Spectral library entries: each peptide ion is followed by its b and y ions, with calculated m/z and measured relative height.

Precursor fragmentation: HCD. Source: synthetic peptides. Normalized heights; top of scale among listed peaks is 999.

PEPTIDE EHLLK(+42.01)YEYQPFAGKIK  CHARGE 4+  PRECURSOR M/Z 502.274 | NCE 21
147.113	20	y1
267.109	40	b2
332.195	330	b5^2
351.203	40	y9^3
380.193	90	b3
380.739	190	y7^2
394.217	10	y10^3
413.727	50	b6^2
444.769	30	y8^2
448.571	130	y11^3
478.248	110	b7^2
493.277	200	b4
505.273	80	y12^3
516.350	140	y5
526.300	450	y9^2
559.779	30	b8^2
580.663	10	y14^3
590.822	589	y10^2
623.809	40	b9^2
663.382	390	b5
672.353	999	y11^2
757.406	40	y12^2
760.472	370	y7
826.446	80	b6
888.530	10	y8
955.488	50	b7
1051.594	20	y9

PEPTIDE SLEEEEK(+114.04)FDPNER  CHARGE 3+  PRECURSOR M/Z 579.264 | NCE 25
175.119	40	y1
201.123	420	b2
258.132	160	y4^2
304.162	20	y2
315.646	40	y5^2
330.166	80	b3
389.180	20	y6^2
418.204	40	y3
459.209	30	b4
480.219	20	b7^2
510.249	100	y7^2
515.257	939	y4
574.770	70	y8^2
588.251	30	b5
611.267	70	b9^2
630.284	490	y5
639.291	100	y9^2
703.813	230	y10^2
717.294	50	b6
768.334	999	y11^2
777.353	340	y6
824.876	30	y12^2
959.432	60	b7
1019.490	50	y7
1106.500	10	b8
1148.533	20	y8
1221.527	20	b9
1277.576	10	y9

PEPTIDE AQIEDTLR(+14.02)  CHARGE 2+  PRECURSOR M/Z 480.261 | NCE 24
189.135	20	y1
200.103	739	b2
302.219	10	y2
313.187	90	b3
380.714	60	y6^2
403.266	60	y3
442.230	20	b4
444.743	40	y7^2
518.293	140	y4
647.336	490	y5
760.420	999	y6

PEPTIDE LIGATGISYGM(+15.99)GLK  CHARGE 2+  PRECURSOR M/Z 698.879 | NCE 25
147.113	40	y1
227.175	390	b2
284.197	250	b3
317.218	40	y3
355.234	170	b4
456.282	100	b5
464.254	20	y4
513.303	110	b6
521.275	110	y5
521.766	50	y10^2
557.284	10	y11^2
585.795	80	y12^2
626.387	80	b7
642.337	140	y13^2
684.339	130	y6
713.419	20	b8
771.371	529	y7
876.483	10	b9
884.455	140	y8
941.476	480	y9
1042.524	509	y10
1113.561	90	y11
1170.582	999	y12
1250.645	10	b13
1283.666	20	y13

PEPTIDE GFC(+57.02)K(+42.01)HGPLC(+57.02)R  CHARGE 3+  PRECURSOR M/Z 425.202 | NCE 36
175.119	280	y1
205.097	50	b2
273.147	40	y4^2
301.658	10	y5^2
335.150	140	y2
370.187	370	y6^2
448.234	130	y3
455.240	70	y7^2
535.255	100	y8^2
545.286	390	y4
602.308	999	y5
739.367	529	y6
909.472	10	y7

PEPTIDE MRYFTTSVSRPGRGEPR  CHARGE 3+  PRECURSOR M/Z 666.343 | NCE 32
175.119	96	y1
272.172	999	y2
288.149	82	b2
384.709	41	y7^2
401.214	27	y3
458.236	41	y4
615.308	233	b10^2
649.850	14	y12^2
692.346	27	b12^2
700.374	27	y13^2
768.411	82	y7
770.396	41	b13^2
773.908	27	y14^2
798.907	137	b14^2
855.440	315	y15^2
863.428	356	b15^2
887.408	14	b7
911.954	14	b16^2

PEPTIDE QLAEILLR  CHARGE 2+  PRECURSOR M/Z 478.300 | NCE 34
175.119	240	y1
242.150	60	b2
288.203	150	y2
313.187	30	b3
401.287	340	y3
514.371	519	y4
643.414	360	y5
714.451	999	y6
827.535	110	y7

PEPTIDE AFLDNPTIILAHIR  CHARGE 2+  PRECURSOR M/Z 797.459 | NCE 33
175.119	200	y1
219.113	719	b2
288.203	100	y2
332.197	120	b3
418.279	20	y7^2
425.262	320	y3
447.224	140	b4
468.803	20	y8^2
496.299	380	y4
517.329	230	y9^2
561.267	80	b5
574.351	60	y10^2
609.383	450	y5
631.864	30	y11^2
658.320	20	b6
688.406	30	y12^2
722.467	629	y6
759.367	20	b7
835.551	240	y7
872.451	20	b8
936.599	210	y8
1033.652	999	y9
1147.695	190	y10
1262.722	210	y11
1375.806	50	y12

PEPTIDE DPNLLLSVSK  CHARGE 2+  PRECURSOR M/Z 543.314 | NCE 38
147.113	260	y1
213.087	370	b2
234.145	999	y2
327.130	559	b3
333.213	310	y3
420.245	899	y4
437.274	40	y8^2
440.214	240	b4
485.800	70	y9^2
533.329	859	y5
553.298	80	b5
646.413	719	y6
666.382	10	b6
753.414	10	b7
759.497	290	y7
873.540	240	y8

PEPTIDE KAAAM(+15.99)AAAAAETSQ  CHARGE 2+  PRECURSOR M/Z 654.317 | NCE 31
147.076	999	y1
234.108	989	y2
335.156	230	y3
387.202	220	b9^2
422.721	150	b10^2
537.766	140	b12^2
702.360	340	b8
773.397	440	b9
844.435	430	b10
973.477	529	b11
1074.525	230	b12
1161.557	160	b13

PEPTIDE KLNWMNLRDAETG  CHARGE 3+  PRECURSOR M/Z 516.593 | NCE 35
177.087	999	y2
242.186	165	b2
356.229	121	b3
528.792	55	b8^2
542.309	121	b4
586.306	285	b9^2
621.824	362	b10^2
648.295	33	y6
673.349	143	b5
686.346	856	b11^2
736.869	44	b12^2
761.379	22	y7
875.422	44	y8

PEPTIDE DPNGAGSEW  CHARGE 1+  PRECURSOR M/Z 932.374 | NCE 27
205.097	80	y1
213.087	50	b2
327.130	150	b3
334.140	80	y2
384.151	589	b4
421.172	30	y3
455.188	999	b5
478.193	90	y4
512.210	500	b6
549.230	110	y5
599.242	490	b7
606.252	310	y6
720.295	140	y7
728.285	599	b8
817.348	130	y8

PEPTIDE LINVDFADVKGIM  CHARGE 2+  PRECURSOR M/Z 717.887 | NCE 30
150.058	180	y1
227.175	659	b2
263.142	30	y2
320.164	20	y3
341.218	999	b3
440.287	120	b4
448.259	529	y4
547.327	210	y5
555.314	100	b5
586.819	40	b11^2
661.345	50	y12^2
702.382	20	b6
733.391	290	y7
773.419	20	b7
880.460	230	y8
888.446	40	b8
987.515	30	b9
995.487	649	y9
1094.555	170	y10
1172.631	100	b11
1208.598	370	y11
1285.715	30	b12

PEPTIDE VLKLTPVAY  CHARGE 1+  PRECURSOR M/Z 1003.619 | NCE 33
213.160	130	b2
253.118	110	y2
341.255	210	b3
449.239	759	y4
454.339	669	b4
550.287	350	y5
555.386	999	b5
652.439	50	b6
751.508	150	b7
791.466	90	y7
822.545	200	b8